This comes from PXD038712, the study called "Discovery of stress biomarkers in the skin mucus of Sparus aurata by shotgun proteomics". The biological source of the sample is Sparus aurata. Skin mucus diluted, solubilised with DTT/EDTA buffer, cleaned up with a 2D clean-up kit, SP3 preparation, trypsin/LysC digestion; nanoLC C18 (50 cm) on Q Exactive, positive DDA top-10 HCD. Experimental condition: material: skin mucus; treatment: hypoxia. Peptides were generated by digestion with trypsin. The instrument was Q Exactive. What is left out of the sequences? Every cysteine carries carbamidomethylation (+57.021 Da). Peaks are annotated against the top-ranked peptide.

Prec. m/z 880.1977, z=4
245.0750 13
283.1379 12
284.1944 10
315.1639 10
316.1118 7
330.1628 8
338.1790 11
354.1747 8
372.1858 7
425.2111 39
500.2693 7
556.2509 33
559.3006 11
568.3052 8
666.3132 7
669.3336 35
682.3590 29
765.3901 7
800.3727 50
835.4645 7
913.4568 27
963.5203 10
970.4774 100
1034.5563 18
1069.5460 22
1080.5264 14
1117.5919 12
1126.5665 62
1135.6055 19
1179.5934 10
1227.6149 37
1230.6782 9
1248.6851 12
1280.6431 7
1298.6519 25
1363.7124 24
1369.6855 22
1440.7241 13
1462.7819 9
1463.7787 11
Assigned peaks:
* 245.0750 = int(DE)
* 284.1944 = b3
* 315.1639 = int(ATAA)
* 316.1118 = int(DEA)
* 330.1628 = int(TLD)
* 338.1790 = y2
* 425.2111 = y3
* 500.2693 = b5
* 556.2509 = y4
* 559.3006 = b11-H2O²⁺
* 568.3052 = b11²⁺
* 669.3336 = y5
* 682.3590 = b13²⁺
* 800.3727 = y6
* 835.4645 = b8
* 913.4568 = y7
* 963.5203 = b9
* 970.4774 = y8
* 1034.5563 = b10
* 1069.5460 = y9
* 1117.5919 = b11-H2O
* 1126.5665 = y10
* 1135.6055 = b11
* 1227.6149 = y11
* 1230.6782 = b12-H2O
* 1248.6851 = b12
* 1280.6431 = y12-H2O
* 1298.6519 = y12
* 1363.7124 = b13
* 1369.6855 = y13
* 1440.7241 = y14
* 1462.7819 = b14
* 1463.7787 = b14 M+1
Possible sequences:
- LAVSEVVHQATLDVDEAGATAAAATGVGIMLMSYR, 0.99
Elemental formula: C151H249N41O51S2
Precursor error: +0.7 ppm
Share of listed intensity explained: 92%
Bonds covered: 22 of 34
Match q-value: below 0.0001
Organism: Sparus aurata
Observed mass: 3516.762 Da